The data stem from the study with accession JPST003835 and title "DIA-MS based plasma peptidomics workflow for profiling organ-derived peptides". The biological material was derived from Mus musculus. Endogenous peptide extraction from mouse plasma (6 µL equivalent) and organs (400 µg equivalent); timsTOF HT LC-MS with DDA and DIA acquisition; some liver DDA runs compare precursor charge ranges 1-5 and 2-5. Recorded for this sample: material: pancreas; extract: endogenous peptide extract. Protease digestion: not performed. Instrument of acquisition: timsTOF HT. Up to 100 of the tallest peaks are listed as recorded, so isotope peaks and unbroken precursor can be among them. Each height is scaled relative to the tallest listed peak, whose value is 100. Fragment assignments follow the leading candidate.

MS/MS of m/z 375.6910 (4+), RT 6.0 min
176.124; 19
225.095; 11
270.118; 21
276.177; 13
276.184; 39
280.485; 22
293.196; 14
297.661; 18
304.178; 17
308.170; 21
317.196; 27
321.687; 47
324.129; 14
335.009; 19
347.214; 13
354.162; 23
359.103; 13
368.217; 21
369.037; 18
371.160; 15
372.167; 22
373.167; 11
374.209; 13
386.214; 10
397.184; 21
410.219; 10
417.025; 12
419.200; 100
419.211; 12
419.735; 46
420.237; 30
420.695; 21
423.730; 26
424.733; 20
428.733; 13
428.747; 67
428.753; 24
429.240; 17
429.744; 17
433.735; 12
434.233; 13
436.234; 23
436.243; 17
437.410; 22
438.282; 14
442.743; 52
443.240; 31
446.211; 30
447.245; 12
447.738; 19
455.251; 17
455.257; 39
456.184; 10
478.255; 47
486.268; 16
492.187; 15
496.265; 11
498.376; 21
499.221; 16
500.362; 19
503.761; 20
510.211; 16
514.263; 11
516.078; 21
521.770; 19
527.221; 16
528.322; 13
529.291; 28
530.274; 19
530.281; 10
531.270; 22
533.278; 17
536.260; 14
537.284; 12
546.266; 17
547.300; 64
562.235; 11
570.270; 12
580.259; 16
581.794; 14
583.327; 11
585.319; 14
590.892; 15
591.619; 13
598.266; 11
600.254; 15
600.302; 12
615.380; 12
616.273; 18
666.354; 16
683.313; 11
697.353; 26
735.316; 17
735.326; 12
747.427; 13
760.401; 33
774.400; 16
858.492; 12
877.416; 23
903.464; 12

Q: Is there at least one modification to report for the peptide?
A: Negative.

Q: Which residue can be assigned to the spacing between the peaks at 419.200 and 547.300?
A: Delta = 128.100; match: lysine (K) (residue mass 128.095).

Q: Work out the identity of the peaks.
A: 616.27 (y7), 304.18 (b2), 419.20 (b3), 547.30 (b4), 747.43 (b6), 442.74 (b7^2+), 478.26 (b8^2+), 521.77 (b9^2+), 527.22 (y6-H2O), 598.27 (y7-H2O), 735.32 (y8-H2O), 529.29 (b4-H2O), 530.27 (b4-NH3), 321.69 (b5-H2O^2+), 433.74 (b7-H2O^2+), 434.23 (b7-NH3^2+), 600.30 (b11-NH3^2+), 276.18 (a2), 443.24 (b7^2+ M+1)

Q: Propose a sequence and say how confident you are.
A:
1. RFDKLSHASSSAGH, probability 0.99

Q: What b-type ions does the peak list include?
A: b2, b3, b4, b6, b7, b8 and b9.

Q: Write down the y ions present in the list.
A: y7.

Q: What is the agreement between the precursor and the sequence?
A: A theoretical m/z of 375.6892 puts the error at +4.8 ppm.